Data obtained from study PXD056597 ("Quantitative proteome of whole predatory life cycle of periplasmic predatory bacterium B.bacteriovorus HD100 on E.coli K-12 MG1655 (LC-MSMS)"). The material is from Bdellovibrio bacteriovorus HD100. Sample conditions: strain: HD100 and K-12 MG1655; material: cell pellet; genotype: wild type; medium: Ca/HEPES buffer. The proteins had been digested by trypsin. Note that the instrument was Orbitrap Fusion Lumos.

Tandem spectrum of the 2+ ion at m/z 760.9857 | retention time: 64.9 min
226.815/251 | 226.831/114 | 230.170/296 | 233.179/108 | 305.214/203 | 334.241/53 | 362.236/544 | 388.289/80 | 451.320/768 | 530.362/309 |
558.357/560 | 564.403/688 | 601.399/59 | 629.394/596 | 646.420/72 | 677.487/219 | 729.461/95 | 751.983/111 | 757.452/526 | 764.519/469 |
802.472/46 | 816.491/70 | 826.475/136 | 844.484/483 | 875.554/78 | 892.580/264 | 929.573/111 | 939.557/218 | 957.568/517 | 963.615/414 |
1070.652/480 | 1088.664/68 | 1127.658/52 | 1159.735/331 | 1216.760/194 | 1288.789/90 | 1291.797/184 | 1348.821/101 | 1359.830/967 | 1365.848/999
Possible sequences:
- (tmtpro)-GPVAQSILK(tmtpro): 80%
- (tmtpro)-GPVAQSIIK(tmtpro): 15%
I/L variants: identical fragment masses.
Measured neutral mass: 1519.957 Da
Peak assignments, taking the likeliest candidate:
tag ion	305.214
a1	334.241
b1	362.236
y1	451.320
a3	530.362
b3	558.357
y2	564.403
a4	601.399
b4	629.394
y3	677.487
a5	729.461
prec-H2O^2+	751.983
b5	757.452
y4	764.519
a6	816.491
b6-H2O	826.475
b6	844.484
y5-NH3	875.554
y5	892.580
a7	929.573
b7-H2O	939.557
b7	957.568
y6	963.615
b8	1070.652
y8	1159.735